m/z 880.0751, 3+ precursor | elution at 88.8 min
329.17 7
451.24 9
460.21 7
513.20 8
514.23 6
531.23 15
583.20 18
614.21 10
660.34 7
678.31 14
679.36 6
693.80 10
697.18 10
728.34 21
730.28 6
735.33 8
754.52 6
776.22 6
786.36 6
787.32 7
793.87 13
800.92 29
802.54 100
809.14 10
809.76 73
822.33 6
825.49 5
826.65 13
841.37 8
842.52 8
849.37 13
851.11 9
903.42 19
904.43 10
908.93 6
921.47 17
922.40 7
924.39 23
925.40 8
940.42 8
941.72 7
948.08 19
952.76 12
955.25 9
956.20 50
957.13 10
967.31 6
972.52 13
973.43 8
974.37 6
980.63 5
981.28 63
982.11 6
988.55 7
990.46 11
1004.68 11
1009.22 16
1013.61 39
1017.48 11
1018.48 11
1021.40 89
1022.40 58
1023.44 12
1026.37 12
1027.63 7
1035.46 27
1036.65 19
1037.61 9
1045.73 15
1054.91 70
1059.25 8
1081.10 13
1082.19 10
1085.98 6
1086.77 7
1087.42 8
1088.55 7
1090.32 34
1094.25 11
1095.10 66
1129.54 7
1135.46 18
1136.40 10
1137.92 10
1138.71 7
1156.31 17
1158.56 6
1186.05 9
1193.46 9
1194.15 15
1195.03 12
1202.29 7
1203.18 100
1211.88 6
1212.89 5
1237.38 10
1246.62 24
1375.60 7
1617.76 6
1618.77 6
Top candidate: SQLMAFGSVNPNEKNPPVNYSESE [99%]
Chemical formula: C113H172N30O41S
Theoretical neutral mass: 2637.2017 Da
Precursor mass error: +0.7 ppm
Cleavages seen: 17 of 23
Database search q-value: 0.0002
From protein: Putative glycine dehydrogenase (decarboxylating), mitochondrial (gcv2, Q09785)
Position in protein: 104-127
Species: Schizosaccharomyces pombe
Measured neutral mass: 2637.203 Da
Explained peaks: 451.24 -> y4, 614.21 -> y5, 728.34 -> y6, 924.39 -> y8, 1021.40 -> y9, 1135.46 -> y10, 697.18 -> y12^2, 802.54 -> y14^2, 908.93 -> y16^2, 952.76 -> y17^2, 981.28 -> y18^2, 1054.91 -> y19^2, 1090.32 -> y20^2, 329.17 -> b3, 460.21 -> b4, 531.23 -> b5, 678.31 -> b6, 735.33 -> b7, 822.33 -> b8, 921.47 -> b9, 1035.46 -> b10, 1246.62 -> b12, 1375.60 -> b13, 1617.76 -> b15, 809.76 -> b15^2, 956.20 -> b18^2, 1137.92 -> b21^2, 1081.10 -> y20-18^2, 513.20 -> b5-18, 660.34 -> b6-18, 903.42 -> b9-18, 1017.48 -> b10-18, 1018.48 -> b10-17, 849.37 -> b16-17^2 or b16-18^2, 922.40 -> b9 iso1, 925.40 -> y8 iso1, 1022.40 -> y9 iso1, 1036.65 -> b10 iso1, 1136.40 -> y10 iso1, 1618.77 -> b15 iso1

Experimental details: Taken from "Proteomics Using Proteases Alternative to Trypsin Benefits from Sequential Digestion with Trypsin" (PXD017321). organism=Schizosaccharomyces pombe OY26. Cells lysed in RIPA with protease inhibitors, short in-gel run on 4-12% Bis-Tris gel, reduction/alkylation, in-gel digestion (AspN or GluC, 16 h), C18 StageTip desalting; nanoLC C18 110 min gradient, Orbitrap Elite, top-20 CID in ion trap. Recorded for this sample: strain: oy26; material: whole cell lysate; extract: in-gel digest with GluC. The proteins underwent Glu-C digestion. The instrument was LTQ Orbitrap Elite, and the fragmentation method was CID. Fragment tolerance: 0.5 m/z.